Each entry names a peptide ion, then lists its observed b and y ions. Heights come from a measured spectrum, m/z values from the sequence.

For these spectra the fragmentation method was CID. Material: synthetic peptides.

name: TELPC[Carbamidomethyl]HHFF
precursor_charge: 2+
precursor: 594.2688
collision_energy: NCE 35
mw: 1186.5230
m/z intensidade atribuição
231.098 42 b2
313.155 8 y2
344.182 14 b3
422.682 27 y6²⁺
438.195 3 b7²⁺
450.214 5 y3
479.224 100 y7²⁺
511.729 42 b8²⁺
543.745 3 y8²⁺
587.273 4 y4
738.324 3 b6
747.303 5 y5
844.356 90 y6
875.383 12 b7
957.440 13 y7
END

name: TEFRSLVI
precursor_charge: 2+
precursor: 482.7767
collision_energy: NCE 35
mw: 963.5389
m/z intensidade atribuição
231.170 39 y2
294.197 1 y5²⁺
344.254 2 y3
367.732 10 y6²⁺
378.166 1 b3
417.229 100 b7²⁺
431.286 2 y4
432.253 1 y7²⁺
534.267 7 b4
587.388 4 y5
621.299 2 b5
734.456 100 y6
833.452 99 b7
END

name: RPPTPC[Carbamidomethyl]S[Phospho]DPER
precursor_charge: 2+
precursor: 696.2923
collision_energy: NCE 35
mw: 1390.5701
m/z intensidade atribuição
254.161 42 b2
275.161 3 b5²⁺
351.214 2 b3
355.176 2 b6²⁺
401.214 100 y3
452.262 19 b4
470.665 5 y7²⁺
496.189 1 b8²⁺
516.241 15 y4
521.189 3 y8²⁺
549.314 10 b5
569.715 4 y9²⁺
609.236 8 b10²⁺
618.242 14 y10²⁺
683.240 2 y5
709.345 3 b6
843.270 4 y6
876.343 3 b7
940.323 9 y7
991.370 27 b8
1041.371 9 y8
1088.423 1 b9
1138.423 34 y9
1217.466 5 b10
1235.476 2 y10
END

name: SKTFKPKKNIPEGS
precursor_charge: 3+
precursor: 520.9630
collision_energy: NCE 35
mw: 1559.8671
m/z intensidade atribuição
163.071 2 y2
216.134 14 b2
317.182 1 b3
389.167 13 y4
464.250 2 b4
473.298 2 b8²⁺
485.272 11 y9²⁺
502.251 1 y5
549.319 5 y10²⁺
586.861 16 b10²⁺
592.345 7 b5
622.854 13 y11²⁺
635.388 4 b11²⁺
673.377 100 y12²⁺
699.909 29 b12²⁺
728.420 17 b13²⁺
737.425 3 y13²⁺
744.389 2 y7
872.484 3 y8
969.536 8 y9
END

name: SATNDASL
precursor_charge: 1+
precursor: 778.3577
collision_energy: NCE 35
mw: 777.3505
m/z intensidade atribuição
260.124 2 b3
374.167 6 b4
405.198 1 y4
489.194 49 b5
519.241 19 y5
560.231 93 b6
620.289 46 y6
647.263 100 b7
END

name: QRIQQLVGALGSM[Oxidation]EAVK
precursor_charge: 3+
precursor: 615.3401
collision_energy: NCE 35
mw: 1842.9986
m/z intensidade atribuição
246.181 6 y2
317.218 2 y3
384.230 6 b6²⁺
425.721 7 y8²⁺
433.764 15 b7²⁺
446.261 4 y4
461.239 2 y9²⁺
462.275 6 b8²⁺
489.750 8 y10²⁺
497.793 43 b9²⁺
526.310 3 b4
539.284 1 y11²⁺
554.335 100 b10²⁺
582.846 17 b11²⁺
593.296 7 y5
595.826 2 y12²⁺
626.362 4 b12²⁺
654.368 2 b5
680.328 16 y6
699.880 4 b13²⁺
737.350 76 y7
764.401 8 b14²⁺
767.452 3 b6
799.920 25 b15²⁺
849.454 72 b16²⁺
850.434 39 y8
858.477 3 y16²⁺
866.521 5 b7
921.471 2 y9
923.542 1 b8
978.492 11 y10
994.579 6 b9
END

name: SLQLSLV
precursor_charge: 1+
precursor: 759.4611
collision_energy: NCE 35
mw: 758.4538
m/z intensidade atribuição
329.182 4 b3
431.286 3 y4
442.266 11 b4
529.298 19 b5
559.345 6 y5
642.382 100 b6
END

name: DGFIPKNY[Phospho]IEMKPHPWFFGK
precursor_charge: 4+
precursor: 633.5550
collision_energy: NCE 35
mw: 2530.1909
m/z intensidade atribuição
320.124 9 b3
391.205 15 y6²⁺
425.555 2 y10³⁺
433.208 2 b4
498.271 3 y4
508.261 3 y8²⁺
572.309 1 y9²⁺
587.274 1 y13³⁺
616.623 1 b15³⁺
625.288 1 y14³⁺
637.829 1 y10²⁺
667.986 5 y15³⁺
684.350 2 y5
694.801 4 b11²⁺
700.337 100 y16³⁺
702.350 5 y11²⁺
738.032 29 y17³⁺
781.403 4 y6
787.055 2 y18³⁺
795.702 2 b19³⁺
875.905 6 b14²⁺
937.428 2 y14²⁺
1015.428 3 b8
END

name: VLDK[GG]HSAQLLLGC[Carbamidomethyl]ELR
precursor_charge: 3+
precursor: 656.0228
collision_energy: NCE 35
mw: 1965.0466
m/z intensidade atribuição
213.160 1 b2
288.203 3 y2
328.187 1 b3
374.195 2 y6²⁺
417.246 2 y3
430.737 2 y7²⁺
487.279 1 y8²⁺
497.259 7 b8²⁺
551.308 1 y9²⁺
553.801 30 b9²⁺
570.325 1 b4
577.276 12 y4
610.343 100 b10²⁺
630.342 2 y11²⁺
634.298 74 y5
666.885 73 b11²⁺
695.396 13 b12²⁺
698.872 2 y12²⁺
707.383 1 b5
747.382 48 y6
775.411 2 b13²⁺
794.416 1 b6
819.941 2 y13²⁺
839.933 4 b14²⁺
860.466 12 y7
865.453 2 b7
877.454 5 y14²⁺
896.475 6 b15²⁺
973.550 3 y8
993.511 2 b8
1106.595 2 b9
1219.679 1 b10
END

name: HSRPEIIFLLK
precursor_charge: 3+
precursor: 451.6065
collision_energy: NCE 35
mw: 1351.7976
m/z intensidade atribuição
147.113 15 y1
191.103 1 b3²⁺
225.098 3 b2
260.197 8 y2
260.678 5 y4²⁺
304.151 7 b5²⁺
317.220 1 y5²⁺
360.693 8 b6²⁺
373.281 5 y3
373.762 4 y6²⁺
381.199 2 b3
417.235 28 b7²⁺
478.252 1 b4
486.810 4 y8²⁺
490.769 100 b8²⁺
520.349 7 y4
547.311 83 b9²⁺
564.861 5 y9²⁺
603.853 33 b10²⁺
607.295 2 b5
608.377 66 y10²⁺
633.433 6 y5
720.379 5 b6
746.517 3 y6
833.463 10 b7
972.613 1 y8
980.531 16 b8
1093.615 10 b9
END